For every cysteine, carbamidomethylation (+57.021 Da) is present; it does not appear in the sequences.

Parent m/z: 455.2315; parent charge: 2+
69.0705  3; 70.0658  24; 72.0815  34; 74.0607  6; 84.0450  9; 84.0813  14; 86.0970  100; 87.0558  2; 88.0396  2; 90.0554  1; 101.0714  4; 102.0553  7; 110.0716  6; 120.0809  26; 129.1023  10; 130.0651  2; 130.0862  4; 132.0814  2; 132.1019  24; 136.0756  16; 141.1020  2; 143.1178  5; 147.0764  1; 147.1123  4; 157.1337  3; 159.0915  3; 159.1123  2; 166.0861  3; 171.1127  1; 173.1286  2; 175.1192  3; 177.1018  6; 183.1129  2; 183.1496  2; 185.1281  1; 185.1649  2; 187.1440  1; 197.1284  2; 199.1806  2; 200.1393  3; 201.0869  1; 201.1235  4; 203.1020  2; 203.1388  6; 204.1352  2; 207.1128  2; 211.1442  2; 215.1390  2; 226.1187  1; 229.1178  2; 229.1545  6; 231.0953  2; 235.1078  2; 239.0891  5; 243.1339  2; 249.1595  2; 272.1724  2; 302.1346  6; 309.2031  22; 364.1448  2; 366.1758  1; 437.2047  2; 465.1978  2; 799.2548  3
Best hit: TEAYLEAI (confidence 60%); else anything else (confidence 40%)
Observed mass: 908.448 Da
Fragment ions:
69.0705  3 none; 70.0658  24 none; 72.0815  34 none; 74.0607  6 a(1); 84.0450  9 imm. E-18; 84.0813  14 none; 86.0970  100 imm. L/I; 87.0558  2 none; 88.0396  2 none; 90.0554  1 none; 101.0714  4 none; 102.0553  7 imm. E; 110.0716  6 none; 120.0809  26 none; 129.1023  10 none; 130.0651  2 none; 130.0862  4 none; 132.0814  2 none; 132.1019  24 y(1); 136.0756  16 imm. Y; 141.1020  2 none; 143.1178  5 none; 147.0764  1 none; 147.1123  4 none; 157.1337  3 none; 159.0915  3 none; 159.1123  2 none; 166.0861  3 none; 171.1127  1 none; 173.1286  2 none; 175.1192  3 none; 177.1018  6 none; 183.1129  2 none; 183.1496  2 none; 185.1281  1 y(2)-18; 185.1649  2 none; 187.1440  1 none; 197.1284  2 none; 199.1806  2 none; 200.1393  3 none; 201.0869  1 none; 201.1235  4 none; 203.1020  2 a(2); 203.1388  6 y(2); 204.1352  2 none; 207.1128  2 none; 211.1442  2 none; 215.1390  2 none; 226.1187  1 none; 229.1178  2 none; 229.1545  6 none; 231.0953  2 b(2); 235.1078  2 none; 239.0891  5 none; 243.1339  2 none; 249.1595  2 none; 272.1724  2 none; 302.1346  6 b(3); 309.2031  22 none; 364.1448  2 none; 366.1758  1 none; 437.2047  2 a(4); 465.1978  2 b(4); 799.2548  3 none

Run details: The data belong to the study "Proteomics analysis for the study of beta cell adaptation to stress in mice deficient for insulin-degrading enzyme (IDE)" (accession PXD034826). Source species: Mus musculus. The sample: strain: NOD; material: pancreatic islets. The proteins had been digested by trypsin. The experiment used timsTOF as its mass spectrometer. Fragment peaks have been charge-reduced to 1+ wherever their charge could be determined.